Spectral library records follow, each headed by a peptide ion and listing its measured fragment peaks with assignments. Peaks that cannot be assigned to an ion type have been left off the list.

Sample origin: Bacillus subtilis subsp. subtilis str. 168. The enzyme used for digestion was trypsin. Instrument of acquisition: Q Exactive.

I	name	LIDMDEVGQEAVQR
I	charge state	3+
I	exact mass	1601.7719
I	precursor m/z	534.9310
mz           Intensity    annotation
102.056      31           immonium E
175.119      65           y1
199.181      100          a2
227.176      24           b2
342.202      35           b3
402.247      41           y3
473.284      49           y4
602.327      69           y5
787.408      81           y7
//
Reliability: firm

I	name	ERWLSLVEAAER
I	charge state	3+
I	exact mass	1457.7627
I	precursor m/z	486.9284
mz           Intensity    annotation
102.056      16           a1
173.129      7            int. LS-CO
175.119      49           y1
185.165      10           int. LV-CO
201.088      10           int. EA
201.123      19           int. LS
213.161      4            int. LV
229.118      9            int. VE
269.124      4            b2-NH3
272.125      8            int. EAA
286.151      10           b2
287.137      7            y2-NH3
304.164      10           y2
375.198      24           y3
446.237      59           y4
557.270      23           y5-H2O
575.279      100          y5
654.334      24           b5-H2O
672.349      38           b5
674.348      26           y6
785.431      56           b6
//
Reliability: firm

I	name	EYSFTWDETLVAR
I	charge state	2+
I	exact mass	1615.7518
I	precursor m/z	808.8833
mz           Intensity    annotation
102.056      25           a1
120.081      73           immonium F
136.076      38           immonium Y
159.092      20           immonium W
171.113      57           int. VA
175.119      33           y1
235.107      13           int. SF
246.156      26           y2
265.119      100          a2
275.103      35           b2-H2O
293.114      12           b2
345.222      12           y3
362.135      30           b3-H2O
559.352      22           y5
688.397      26           y6
803.427      76           y7
989.511      78           y8
1090.553     61           y9
1237.615     11           y10
1324.654     57           y11
//
Reliability: firm